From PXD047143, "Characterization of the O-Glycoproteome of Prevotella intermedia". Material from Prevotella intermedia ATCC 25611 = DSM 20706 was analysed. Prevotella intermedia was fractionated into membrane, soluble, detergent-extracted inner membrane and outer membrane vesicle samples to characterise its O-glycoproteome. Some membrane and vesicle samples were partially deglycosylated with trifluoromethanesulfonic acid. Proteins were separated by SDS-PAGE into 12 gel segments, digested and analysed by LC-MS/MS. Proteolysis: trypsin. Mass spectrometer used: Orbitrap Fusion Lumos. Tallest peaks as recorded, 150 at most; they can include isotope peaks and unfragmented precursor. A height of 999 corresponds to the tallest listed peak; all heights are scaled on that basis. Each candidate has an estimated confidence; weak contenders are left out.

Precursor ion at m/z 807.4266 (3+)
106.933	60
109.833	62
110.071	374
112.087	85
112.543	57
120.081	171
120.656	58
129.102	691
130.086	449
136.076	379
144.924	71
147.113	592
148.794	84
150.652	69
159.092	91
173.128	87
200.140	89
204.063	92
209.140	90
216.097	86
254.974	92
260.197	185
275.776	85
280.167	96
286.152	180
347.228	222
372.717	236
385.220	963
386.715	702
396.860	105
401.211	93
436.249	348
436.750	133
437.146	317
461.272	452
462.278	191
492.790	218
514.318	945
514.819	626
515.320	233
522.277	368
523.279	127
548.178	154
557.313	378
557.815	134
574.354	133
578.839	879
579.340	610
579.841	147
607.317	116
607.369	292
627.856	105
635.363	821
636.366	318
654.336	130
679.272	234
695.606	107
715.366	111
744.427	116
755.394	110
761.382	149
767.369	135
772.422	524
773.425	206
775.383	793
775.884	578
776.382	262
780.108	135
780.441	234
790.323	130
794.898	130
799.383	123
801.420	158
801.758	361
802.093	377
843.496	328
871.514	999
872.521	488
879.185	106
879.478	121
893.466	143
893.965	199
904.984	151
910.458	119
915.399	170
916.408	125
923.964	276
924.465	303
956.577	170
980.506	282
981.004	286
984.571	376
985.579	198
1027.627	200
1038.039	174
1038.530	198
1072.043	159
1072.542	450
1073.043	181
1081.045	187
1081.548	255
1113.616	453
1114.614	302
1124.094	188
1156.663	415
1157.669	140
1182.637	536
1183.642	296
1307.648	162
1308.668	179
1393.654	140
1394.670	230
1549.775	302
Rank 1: RLDHIHVLEC[Trioxidation]ERPSLINSIK - 90%
Error: -2.6 ppm | Cleavages seen: 15 of 19 | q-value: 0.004 | Observed mass: 2419.258 Da | Order not fixed by the main ion series: R1-D3, P13-L15
Marked peaks: 110.071 = H immonium | 112.087 = R-NH3 immonium | 129.102 = y1-H2O | 130.086 = y1-NH3 | 147.113 = y1 | 260.197 = y2 | 286.152 = internal-ER | 347.228 = y3 | 385.220 = b3 | 386.715 = b6 2+ | 436.249 = b7 2+ | 436.750 = b7 2+ M+1 | 437.146 = internal-C[Trioxidation]ER | 461.272 = y4 | 462.278 = y4 M+1 | 492.790 = b8 2+ | 514.318 = y9 2+ | 514.819 = y9 2+ M+1 | 515.320 = y9 2+ M+2 | 522.277 = b4 | 523.279 = b4 M+1 | 557.313 = b9 2+ | 557.815 = b9 2+ M+1 | 574.354 = y5 | 578.839 = y10 2+ | 579.340 = y10 2+ M+1 | 579.841 = y10 2+ M+2 | 607.369 = a5 | 635.363 = b5 | 636.366 = b5 M+1 | 654.336 = y11 2+ | 744.427 = a6 | 755.394 = b6-NH3 | 772.422 = b6 | 773.425 = b6 M+1 | 775.383 = b12 2+ | 775.884 = b12 2+ M+1 | 776.382 = b12 2+ M+2 | 801.420 = precursor-H2O 3+ | 801.758 = precursor-NH3 3+ | 802.093 = precursor-NH3 3+ M+1 | 893.466 = y15 2+ | 893.965 = y15 2+ M+1 | 923.964 = b15 2+ | 924.465 = b15 2+ M+1 | 956.577 = a8 | 980.506 = b16 2+ | 981.004 = b16 2+ M+1 | 984.571 = b8 | 985.579 = b8 M+1 | 1027.627 = y9 | 1072.043 = b18-H2O 2+ | 1072.542 = b18-NH3 2+ | 1073.043 = b18-NH3 2+ M+1 | 1081.045 = b18 2+ | 1081.548 = b18 2+ M+1 | 1113.616 = b9 | 1114.614 = b9 M+1 | 1156.663 = y10 | 1157.669 = y10 M+1 | 1393.654 = b11